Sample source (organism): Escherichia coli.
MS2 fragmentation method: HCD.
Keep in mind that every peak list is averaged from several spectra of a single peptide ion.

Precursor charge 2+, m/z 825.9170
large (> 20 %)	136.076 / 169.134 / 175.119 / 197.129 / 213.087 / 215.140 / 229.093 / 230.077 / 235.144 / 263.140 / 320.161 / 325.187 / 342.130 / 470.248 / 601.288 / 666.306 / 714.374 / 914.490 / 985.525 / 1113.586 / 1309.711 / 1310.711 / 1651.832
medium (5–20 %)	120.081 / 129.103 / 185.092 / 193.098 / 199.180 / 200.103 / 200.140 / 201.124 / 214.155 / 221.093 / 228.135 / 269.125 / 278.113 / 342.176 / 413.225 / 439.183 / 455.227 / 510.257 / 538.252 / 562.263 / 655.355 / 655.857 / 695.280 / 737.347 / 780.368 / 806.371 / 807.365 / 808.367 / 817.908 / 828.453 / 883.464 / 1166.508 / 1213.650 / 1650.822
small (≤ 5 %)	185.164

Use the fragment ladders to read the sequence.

The precursor m/z of 825.9170 at charge 2+ translates to a neutral mass of 1649.819 Da.

The y ladder begins at 19.018 (water plus a proton) and is read from the C-terminus:
y1 175.119: +156.101 = R
y3 413.225: +238.106 = a mass that would fit H + T
y4 470.248: +57.023 = G
y5 601.288: +131.040 = M
y6 714.374: +113.086 = L/I
y8 914.490: +200.116 = a mass that would fit L/I + S, or T + V
y9 985.525: +71.035 = A
y10 1113.586: +128.061 = Q
y12 1309.711: +196.125 = a mass that would fit P + V
MH+ exceeds the last y ion by 341.12, corresponding to residues not identified by this step

b ladder (N-terminus first), start = proton (1.007):
b2 213.087: +212.080 = a mass that would fit D + P
b3 342.130: +129.043 = E
b4 439.183: +97.053 = P
b5 538.252: +99.069 = V
b6 666.306: +128.054 = Q
b7 737.347: +71.041 = A

Sequence with mass gaps: <gap 212.080>EPVQA<gap 200.116>LMG<gap 238.106>R. L stands for leucine or isoleucine, which have the same mass.

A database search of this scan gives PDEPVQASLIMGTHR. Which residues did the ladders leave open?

212.080 = PD (calculated 212.080)
200.116 = SL (calculated 200.116)
238.106 = TH (calculated 238.107)
Whole peptide: calculated 1649.820 Da, measured 1649.819.

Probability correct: 99%
Assigned peaks: 169.134 is int(PV-CO) | 175.119 is y1 | 185.092 is a2 | 197.129 is int(PV) | 200.103 is int(QA) | 200.140 is int(VQ-CO) | 201.124 is int(SL) | 213.087 is b2 | 228.135 is int(VQ) | 325.187 is int(PVQ) | 342.130 is b3 | 413.225 is y3 | 439.183 is b4 | 470.248 is y4 | 510.257 is a5 | 538.252 is b5 | 601.288 is y5 | 655.355 is y12²⁺ | 655.857 is y12²⁺ 13C | 666.306 is b6 | 714.374 is y6 | 737.347 is b7 | 806.371 is b8-H2O | 914.490 is y8 | 985.525 is y9 | 1113.586 is y10 | 1309.711 is y12 | 1310.711 is y12 13C | 1650.822 is parent | 1651.832 is parent 13C